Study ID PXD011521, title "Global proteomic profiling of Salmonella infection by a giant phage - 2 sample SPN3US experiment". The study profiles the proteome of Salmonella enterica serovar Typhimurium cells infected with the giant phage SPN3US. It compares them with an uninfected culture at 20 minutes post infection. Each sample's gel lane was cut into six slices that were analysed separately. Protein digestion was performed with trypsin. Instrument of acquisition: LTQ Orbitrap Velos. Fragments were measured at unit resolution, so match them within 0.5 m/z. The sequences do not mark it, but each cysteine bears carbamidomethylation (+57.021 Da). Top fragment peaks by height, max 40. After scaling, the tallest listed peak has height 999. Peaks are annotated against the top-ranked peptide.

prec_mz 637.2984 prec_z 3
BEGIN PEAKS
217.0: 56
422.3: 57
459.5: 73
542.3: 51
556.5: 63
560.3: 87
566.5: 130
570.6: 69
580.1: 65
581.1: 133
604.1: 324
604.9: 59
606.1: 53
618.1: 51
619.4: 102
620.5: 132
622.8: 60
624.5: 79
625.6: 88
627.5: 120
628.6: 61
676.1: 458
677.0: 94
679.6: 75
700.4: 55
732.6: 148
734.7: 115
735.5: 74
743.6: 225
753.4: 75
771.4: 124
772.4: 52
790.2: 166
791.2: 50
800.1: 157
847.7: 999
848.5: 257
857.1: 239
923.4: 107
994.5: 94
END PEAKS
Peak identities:
y4+ 422.3
y6+ 700.4
y7+ 771.4
y11++ 627.5
y12++ 676.1
y13++ 732.6
y14++ 790.2
y15++ 847.7
b2+ 217.0
b5+ 560.3
b10++ 570.6
y7-H2O+ 753.4
b5-H2O+ 542.3
b8-H2O+ 923.4
y7+ isotope 772.4
Best hit: SEDDLPFHVVAYDFGAK
Confidence: almost certain
Modifications: none | Monoisotopic mass: 1908.8894 Da | Error: -8.4 ppm | Share of listed intensity explained: 48% | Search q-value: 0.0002 | Measured neutral mass: 1908.873 Da | Residues whose order the peaks leave open: S1-E2, F7-V10, Y12-D13, F14-K17